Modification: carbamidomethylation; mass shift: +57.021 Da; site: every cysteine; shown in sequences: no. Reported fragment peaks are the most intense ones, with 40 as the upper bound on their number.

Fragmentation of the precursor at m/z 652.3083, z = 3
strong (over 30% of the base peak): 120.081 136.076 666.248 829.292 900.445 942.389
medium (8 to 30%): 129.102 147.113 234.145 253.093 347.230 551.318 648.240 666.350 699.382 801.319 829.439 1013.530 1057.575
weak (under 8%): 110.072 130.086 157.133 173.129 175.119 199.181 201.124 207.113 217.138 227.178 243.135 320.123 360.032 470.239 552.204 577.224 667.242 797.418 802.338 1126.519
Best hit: DHPDSNYLLAYDGFLSK
ID confidence: confident, 99%
Molecular formula: C89H127N21O29
Error: -4.0 ppm
Cleavages seen: 11 of 16
From protein: Probable 6-phosphogluconolactonase (LOC101262229, A0A3Q7ID18)
Observed mass: 1953.903 Da
Order not fixed by the main ion series: D1-H2, P3-S5, Y7-L8, G13-F14
Fragment matches: {"imm H": 110.07, "imm F": 120.08, "y1-H2O": 129.10, "y1-NH3": 130.09, "imm Y": 136.08, "y1": 147.11, "internal LS-CO": 173.13, "internal LS": 201.12, "y2": 234.15, "b2": 253.09, "internal DGF": 320.12, "y3": 347.23, "y5": 551.32, "b5": 552.20, "internal PDSNY": 577.22, "b6-H2O": 648.24, "b6": 666.25, "y6": 666.35, "y8": 900.45, "b8": 942.39, "y9": 1013.53, "b10": 1126.52}

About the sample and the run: The sample comes from Solanum lycopersicum. Recorded for this sample: strain: Micro-Tom; material: stamens from 10 mm floral buds. Protease for the digest: trypsin. Instrument of acquisition: Q Exactive.